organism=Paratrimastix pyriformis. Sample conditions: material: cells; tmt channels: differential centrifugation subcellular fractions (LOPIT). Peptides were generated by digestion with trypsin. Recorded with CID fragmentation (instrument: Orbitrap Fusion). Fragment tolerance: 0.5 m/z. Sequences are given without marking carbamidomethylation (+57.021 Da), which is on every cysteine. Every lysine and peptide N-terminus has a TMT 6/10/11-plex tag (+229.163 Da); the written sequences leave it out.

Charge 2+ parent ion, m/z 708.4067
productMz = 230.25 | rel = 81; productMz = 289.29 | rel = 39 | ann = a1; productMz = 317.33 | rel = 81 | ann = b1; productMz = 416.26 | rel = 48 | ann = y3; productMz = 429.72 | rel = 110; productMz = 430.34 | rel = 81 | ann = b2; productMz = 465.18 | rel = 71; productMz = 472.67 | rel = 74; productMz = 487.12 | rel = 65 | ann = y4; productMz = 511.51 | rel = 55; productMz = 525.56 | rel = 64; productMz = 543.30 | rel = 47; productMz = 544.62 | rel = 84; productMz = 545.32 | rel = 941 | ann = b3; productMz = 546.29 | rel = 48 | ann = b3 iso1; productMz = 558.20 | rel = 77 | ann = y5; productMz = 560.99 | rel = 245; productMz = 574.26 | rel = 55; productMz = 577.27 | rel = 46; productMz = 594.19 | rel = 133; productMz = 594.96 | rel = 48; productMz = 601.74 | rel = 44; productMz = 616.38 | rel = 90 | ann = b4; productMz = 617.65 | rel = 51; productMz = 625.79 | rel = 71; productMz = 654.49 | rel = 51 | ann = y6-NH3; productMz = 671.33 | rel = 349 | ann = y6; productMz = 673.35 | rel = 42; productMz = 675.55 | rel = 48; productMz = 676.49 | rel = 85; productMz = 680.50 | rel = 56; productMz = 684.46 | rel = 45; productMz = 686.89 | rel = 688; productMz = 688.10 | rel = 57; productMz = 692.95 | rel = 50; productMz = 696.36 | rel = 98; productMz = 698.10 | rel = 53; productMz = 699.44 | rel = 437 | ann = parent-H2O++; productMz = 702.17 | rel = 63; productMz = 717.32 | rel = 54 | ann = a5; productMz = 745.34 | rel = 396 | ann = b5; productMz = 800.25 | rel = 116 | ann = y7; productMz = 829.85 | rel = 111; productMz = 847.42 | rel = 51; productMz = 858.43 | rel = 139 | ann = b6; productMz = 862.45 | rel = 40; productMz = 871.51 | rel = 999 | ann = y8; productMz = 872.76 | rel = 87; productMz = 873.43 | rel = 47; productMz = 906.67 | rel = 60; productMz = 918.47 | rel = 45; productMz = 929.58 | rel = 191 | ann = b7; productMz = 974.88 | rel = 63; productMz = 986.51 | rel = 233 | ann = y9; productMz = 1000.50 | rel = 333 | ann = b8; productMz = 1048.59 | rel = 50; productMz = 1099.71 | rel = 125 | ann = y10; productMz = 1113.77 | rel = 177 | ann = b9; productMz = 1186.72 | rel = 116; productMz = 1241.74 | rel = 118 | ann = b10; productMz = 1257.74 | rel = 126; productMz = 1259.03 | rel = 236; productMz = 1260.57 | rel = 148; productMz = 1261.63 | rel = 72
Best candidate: SLDAELAALQR 99%
Modifications: only the fixed ones
Error: +0.4 ppm
Intensity explained: 58%
Bond coverage: 10 of 10
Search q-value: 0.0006
Residues the ladder does not order: none